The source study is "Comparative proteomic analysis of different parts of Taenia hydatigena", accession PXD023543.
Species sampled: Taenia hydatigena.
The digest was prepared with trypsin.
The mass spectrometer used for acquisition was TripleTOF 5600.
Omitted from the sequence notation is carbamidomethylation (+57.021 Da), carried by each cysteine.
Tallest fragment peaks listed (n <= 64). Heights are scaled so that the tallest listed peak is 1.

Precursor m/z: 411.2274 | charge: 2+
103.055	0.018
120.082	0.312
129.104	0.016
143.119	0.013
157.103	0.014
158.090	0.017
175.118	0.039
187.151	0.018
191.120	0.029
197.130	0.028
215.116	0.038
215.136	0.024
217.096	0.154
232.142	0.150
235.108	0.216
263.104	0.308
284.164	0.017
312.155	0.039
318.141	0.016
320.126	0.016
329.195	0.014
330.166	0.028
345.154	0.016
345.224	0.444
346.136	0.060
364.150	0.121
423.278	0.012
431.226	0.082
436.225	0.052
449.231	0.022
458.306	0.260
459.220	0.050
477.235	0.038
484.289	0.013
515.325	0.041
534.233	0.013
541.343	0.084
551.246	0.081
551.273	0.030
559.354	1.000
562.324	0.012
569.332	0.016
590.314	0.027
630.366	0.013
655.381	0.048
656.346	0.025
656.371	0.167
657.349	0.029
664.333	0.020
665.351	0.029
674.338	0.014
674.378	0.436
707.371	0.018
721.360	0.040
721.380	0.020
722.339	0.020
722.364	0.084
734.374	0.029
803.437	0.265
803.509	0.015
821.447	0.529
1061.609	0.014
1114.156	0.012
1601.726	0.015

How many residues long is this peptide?
Length: 7 residues.

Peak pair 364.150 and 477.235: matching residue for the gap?
The separation is 113.085, consistent with leucine or isoleucine (L/I) at residue mass 113.084.

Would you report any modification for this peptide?
No.

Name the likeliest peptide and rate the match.
FDTLIGR
Certainty: 99%
Also possible: none found

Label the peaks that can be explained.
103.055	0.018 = unknown
120.082	0.312 = imm F
129.104	0.016 = unknown
143.119	0.013 = unknown
157.103	0.014 = unknown
158.090	0.017 = y1-17
175.118	0.039 = y1
187.151	0.018 = unknown
191.120	0.029 = unknown
197.130	0.028 = unknown
215.116	0.038 = y2-17
215.136	0.024 = unknown
217.096	0.154 = unknown
232.142	0.150 = y2
235.108	0.216 = a2
263.104	0.308 = b2
284.164	0.017 = unknown
312.155	0.039 = int. DTL-18
318.141	0.016 = unknown
320.126	0.016 = unknown
329.195	0.014 = unknown
330.166	0.028 = int. DTL
345.154	0.016 = unknown
345.224	0.444 = y3
346.136	0.060 = b3-18
364.150	0.121 = b3
423.278	0.012 = unknown
431.226	0.082 = unknown
436.225	0.052 = unknown
449.231	0.022 = unknown
458.306	0.260 = y4
459.220	0.050 = b4-18
477.235	0.038 = b4
484.289	0.013 = unknown
515.325	0.041 = unknown
534.233	0.013 = unknown
541.343	0.084 = y5-18
551.246	0.081 = unknown
551.273	0.030 = unknown
559.354	1.000 = y5
562.324	0.012 = a5
569.332	0.016 = unknown
590.314	0.027 = b5
630.366	0.013 = unknown
655.381	0.048 = unknown
656.346	0.025 = unknown
656.371	0.167 = y6-18
657.349	0.029 = y6-17
664.333	0.020 = unknown
665.351	0.029 = unknown
674.338	0.014 = unknown
674.378	0.436 = y6
707.371	0.018 = unknown
721.360	0.040 = unknown
721.380	0.020 = unknown
722.339	0.020 = unknown
722.364	0.084 = unknown
734.374	0.029 = unknown
803.437	0.265 = unknown
803.509	0.015 = unknown
821.447	0.529 = parent
1061.609	0.014 = unknown
1114.156	0.012 = unknown
1601.726	0.015 = unknown

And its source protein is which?
Spectrin alpha chain (TcWFU_008185, A0ABR4QHQ2, Taenia crassiceps), residues 2017 to 2023 (not unique: other genes encoding it, 1).

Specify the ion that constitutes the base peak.
m/z 559.354 corresponds to y5, i.e. the last 5 residues (TLIGR), charge 1+.

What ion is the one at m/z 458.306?
m/z 458.306 is labelled y4, which refers to the last 4 residues (LIGR), charge 1+.